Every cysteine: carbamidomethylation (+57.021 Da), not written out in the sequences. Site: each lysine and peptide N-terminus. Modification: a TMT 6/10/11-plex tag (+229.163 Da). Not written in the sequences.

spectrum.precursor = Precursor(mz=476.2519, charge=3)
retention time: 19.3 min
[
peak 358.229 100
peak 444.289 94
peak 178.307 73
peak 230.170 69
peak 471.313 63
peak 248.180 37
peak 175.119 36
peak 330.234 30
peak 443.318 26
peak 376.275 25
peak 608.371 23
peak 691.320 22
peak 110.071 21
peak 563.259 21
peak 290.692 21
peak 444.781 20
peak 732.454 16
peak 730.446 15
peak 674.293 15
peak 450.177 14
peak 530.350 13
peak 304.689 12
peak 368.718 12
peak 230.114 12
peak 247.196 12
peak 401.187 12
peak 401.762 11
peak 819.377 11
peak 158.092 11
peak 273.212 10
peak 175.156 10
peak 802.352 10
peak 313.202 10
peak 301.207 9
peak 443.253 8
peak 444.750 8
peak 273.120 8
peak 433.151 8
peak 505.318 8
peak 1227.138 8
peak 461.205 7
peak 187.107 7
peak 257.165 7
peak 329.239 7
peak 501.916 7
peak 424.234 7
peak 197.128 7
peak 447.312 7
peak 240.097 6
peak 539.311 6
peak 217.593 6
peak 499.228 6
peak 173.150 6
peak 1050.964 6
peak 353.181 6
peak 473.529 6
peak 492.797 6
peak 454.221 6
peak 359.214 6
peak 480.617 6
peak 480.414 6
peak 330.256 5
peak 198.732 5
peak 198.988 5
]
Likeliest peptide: QIHQQLCDR, 99%
Formula: C56[13C]4H100N19[15N]O18S | Share of listed intensity explained: 48% | Backbone bonds with an ion: 7 of 8 | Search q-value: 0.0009 | Taxon: Mus musculus | Precursor neutral mass: 1425.734 Da | Order taken from the database: C7-D8
Peak labels: 358.23 [b1], 230.17 [tag ion], 471.31 [b2], 175.12 [y1], 330.23 [a1], 443.32 [a2], 608.37 [b3], 691.32 [y5], 110.07 [Imm-H], 563.26 [y4], 674.29 [y5-NH3], 450.18 [y3], 304.69 [b3 2+], 368.72 [b4 2+], 401.19 [y6-H2O 2+], 819.38 [y6], 158.09 [y1-NH3], 802.35 [y6-NH3], 273.12 [y2-NH3], 433.15 [y3-NH3], 424.23 [b5-NH3 2+]

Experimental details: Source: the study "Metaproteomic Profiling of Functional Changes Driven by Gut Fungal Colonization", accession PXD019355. Organism of origin: Mus musculus. Experimental condition: material: jejunal tissue. Digestion of the proteins employed trypsin. Spectra were acquired by HCD fragmentation; the instrument was Orbitrap Fusion Lumos.